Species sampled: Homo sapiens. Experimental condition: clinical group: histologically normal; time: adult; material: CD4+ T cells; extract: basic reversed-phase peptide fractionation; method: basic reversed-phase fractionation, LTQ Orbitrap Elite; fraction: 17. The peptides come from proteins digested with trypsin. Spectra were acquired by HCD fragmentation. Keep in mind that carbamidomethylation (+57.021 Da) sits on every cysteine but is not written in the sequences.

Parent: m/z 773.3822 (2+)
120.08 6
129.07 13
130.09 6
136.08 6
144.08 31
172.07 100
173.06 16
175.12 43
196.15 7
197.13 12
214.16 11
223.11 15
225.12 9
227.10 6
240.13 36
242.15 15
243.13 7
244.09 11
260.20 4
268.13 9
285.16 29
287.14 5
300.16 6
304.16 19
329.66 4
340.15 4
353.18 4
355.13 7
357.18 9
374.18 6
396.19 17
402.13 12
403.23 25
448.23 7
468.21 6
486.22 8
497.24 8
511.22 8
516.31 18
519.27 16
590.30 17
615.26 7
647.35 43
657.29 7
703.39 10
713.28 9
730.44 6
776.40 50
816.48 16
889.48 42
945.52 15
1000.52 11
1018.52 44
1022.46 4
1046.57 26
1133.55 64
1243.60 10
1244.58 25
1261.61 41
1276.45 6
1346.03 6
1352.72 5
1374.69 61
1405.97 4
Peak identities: y1 +R (175.12), y2 +E (304.16), y3 +V (403.23), y4 +L (516.31), y5 +M (647.35), y6 +E (776.40), y7 +L (889.48), y8 +E (1018.52), y9 +D (1133.55), y10 +Q (1261.61), y11 +L (1374.69), b1 +(+43.01)-Q (172.07), b2 +L (285.16), b5 +QDE (657.29), y2-NH3 (287.14), y8-H2O (1000.52), y10-H2O (1243.60), y10-NH3 (1244.58), b2-NH3 (268.13), b3-NH3 (396.19), b4-NH3 (511.22), a1 (144.08), int. LQ-CO (214.16), int. EL-H2O (225.12), int. LQ (242.15), int. EL (243.13), int. QD (244.09), int. LQD (357.18), int. LEM (374.18), int. LQDE (486.22)
Proposed sequence: (+43.01)-QLQDELEMLVER
Confidence: 99%
Formula: C64H108N18O24S; Calculated mass: 1544.7505 Da; Precursor mass error: -0.4 ppm; Intensity explained: 70%; Backbone bonds with an ion: 11 of 11; From protein: 26S proteasome non-ATPase regulatory subunit 2 (PSMD2, Q13200); Protein positions: 51-62; Species: Homo sapiens; Measured neutral mass: 1544.750 Da; Residues the ladder does not order: none